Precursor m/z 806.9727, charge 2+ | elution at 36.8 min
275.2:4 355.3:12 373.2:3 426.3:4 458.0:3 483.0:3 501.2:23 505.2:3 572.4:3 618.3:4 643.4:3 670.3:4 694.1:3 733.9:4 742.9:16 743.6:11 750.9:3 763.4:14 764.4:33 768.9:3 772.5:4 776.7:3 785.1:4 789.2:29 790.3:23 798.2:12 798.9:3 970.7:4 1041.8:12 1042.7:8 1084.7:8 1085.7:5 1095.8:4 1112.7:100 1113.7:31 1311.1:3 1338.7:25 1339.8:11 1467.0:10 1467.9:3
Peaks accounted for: 275.2 -> y2 | 501.2 -> y4 | 572.4 -> y5 | 643.4 -> y6 | 970.7 -> b9 | 1041.8 -> b10 | 1112.7 -> b11 | 1338.7 -> b13 | 1467.0 -> b14 | 733.9 -> b14++ | 1095.8 -> b11-NH3 | 373.2 -> a4 | 1084.7 -> a11 | 798.2 -> parent-H2O++ | 1042.7 -> b10 isotope | 1113.7 -> b11 isotope | 1339.8 -> b13 isotope | 1467.9 -> b14 isotope
Plausible peptides: {"ISLSIRATQAAPEKK": 0.99}
Chemical formula: C70H125N21O22 | Calculated mass: 1611.9308 Da | Intensity explained: 59% | From protein: General stress protein 13 (yugI, P80870) | Location: 72-86

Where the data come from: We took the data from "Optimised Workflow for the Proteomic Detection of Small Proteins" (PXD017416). The specimen is from Bacillus subtilis subsp. subtilis str. 168. Sample details: strain: 168 trp+; material: cells; extract: Lys-C digest; method: LTQ Orbitrap Elite, CID. MS2 fragmentation method: CID. Low-resolution MS/MS; allow 0.5 m/z on fragment masses.